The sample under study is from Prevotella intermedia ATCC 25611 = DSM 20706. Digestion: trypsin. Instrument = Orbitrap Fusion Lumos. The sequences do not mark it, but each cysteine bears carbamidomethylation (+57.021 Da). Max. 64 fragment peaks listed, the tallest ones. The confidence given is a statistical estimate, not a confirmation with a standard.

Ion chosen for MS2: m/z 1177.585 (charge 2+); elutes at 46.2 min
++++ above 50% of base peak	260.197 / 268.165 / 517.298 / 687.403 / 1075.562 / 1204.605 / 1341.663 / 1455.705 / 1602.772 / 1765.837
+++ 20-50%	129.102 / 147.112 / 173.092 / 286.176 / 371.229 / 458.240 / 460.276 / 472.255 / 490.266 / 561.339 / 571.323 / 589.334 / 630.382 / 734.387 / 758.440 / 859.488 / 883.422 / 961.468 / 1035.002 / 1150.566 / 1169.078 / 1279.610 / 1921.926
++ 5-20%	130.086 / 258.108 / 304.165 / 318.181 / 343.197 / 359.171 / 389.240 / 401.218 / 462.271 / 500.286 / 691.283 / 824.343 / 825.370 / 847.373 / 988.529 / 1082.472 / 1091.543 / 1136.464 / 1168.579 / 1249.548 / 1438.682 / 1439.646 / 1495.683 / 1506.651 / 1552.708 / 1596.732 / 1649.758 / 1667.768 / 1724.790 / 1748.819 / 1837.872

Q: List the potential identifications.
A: ATIFGVYFNHESETAGLGAEIK, 0.99

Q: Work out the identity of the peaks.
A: 129.102 y1-H2O; 130.086 y1-NH3; 147.112 y1; 173.092 b2; 258.108 internal GAE; 260.197 y2; 268.165 b3-H2O; 286.176 b3; 304.165 internal FGV; 318.181 internal IFG; 343.197 internal TAGL; 371.229 y3-H2O; 389.240 y3; 460.276 y4; 462.271 a5; 472.255 b5-H2O; 490.266 b5; 517.298 y5; 561.339 a6; 571.323 b6-H2O; 589.334 b6; 630.382 y6; 687.403 y7; 734.387 b7-H2O; 758.440 y8; 859.488 y9; 883.422 y16++; 961.468 y18++; 988.529 y10; 1035.002 y19++; 1075.562 y11; 1091.543 y20++; 1150.566 b10; 1168.579 precursor-H2O++; 1169.078 precursor-NH3++; 1204.605 y12; 1279.610 b11; 1341.663 y13; 1438.682 y14-NH3; 1455.705 y14; 1495.683 b13; 1596.732 b14; 1602.772 y15; 1649.758 b15-H2O; 1667.768 b15; 1724.790 b16; 1748.819 y16-NH3; 1765.837 y16; 1837.872 b17; 1921.926 y18

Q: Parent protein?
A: Na(+)-translocating NADH-quinone reductase subunit C (nqrC, A0A2M8TJL9), residues 144 to 165.

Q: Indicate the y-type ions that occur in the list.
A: y1, y2, y3, y4, y5, y6, y7, y8, y9, y10, y11, y12, y13, y14, y15, y16, y18, y19 and y20.